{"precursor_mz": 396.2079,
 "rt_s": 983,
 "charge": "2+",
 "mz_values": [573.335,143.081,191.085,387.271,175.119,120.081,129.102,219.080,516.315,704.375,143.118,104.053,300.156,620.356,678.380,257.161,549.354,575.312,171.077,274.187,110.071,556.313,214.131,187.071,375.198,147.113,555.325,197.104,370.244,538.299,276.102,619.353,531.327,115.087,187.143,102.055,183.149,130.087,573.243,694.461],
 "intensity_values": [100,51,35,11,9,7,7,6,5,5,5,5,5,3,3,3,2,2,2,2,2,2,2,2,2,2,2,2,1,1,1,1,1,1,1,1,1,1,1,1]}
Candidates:
  SMGELVR, near certain
Formula: C32H58N10O11S | Precursor mass error: +0.7 ppm | Matched intensity: 66% | Bond coverage: 6 of 6 | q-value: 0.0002 | Neutral mass: 790.401 Da | Stretches of unproven order: none
Fragment annotation:
| m/z | ion |
|---|---|
| 573.335 | y5+ |
| 191.085 | a2+ |
| 387.271 | y3+ |
| 175.119 | y1+ |
| 219.080 | b2+ |
| 516.315 | y4+ |
| 704.375 | y6+ |
| 104.053 | immonium M |
| 300.156 | int(GEL) |
| 257.161 | y2-NH3+ |
| 274.187 | y2+ |
| 556.313 | y5-NH3+ |
| 187.071 | int(GE) |
| 555.325 | y5-H2O+ |
| 370.244 | y3-NH3+ |
| 276.102 | b3+ |
| 102.055 | immonium E |

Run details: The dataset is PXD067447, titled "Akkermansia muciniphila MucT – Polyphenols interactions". Sample species: Akkermansia muciniphila ATCC BAA-835. The sample: strain: MucT (ATCC BAA-835); material: cells; medium: basal medium; treatment: vehicle control; time: 21 h. The proteins had been digested by trypsin. Mass spectrometer Orbitrap Exploris 480, fragmentation HCD.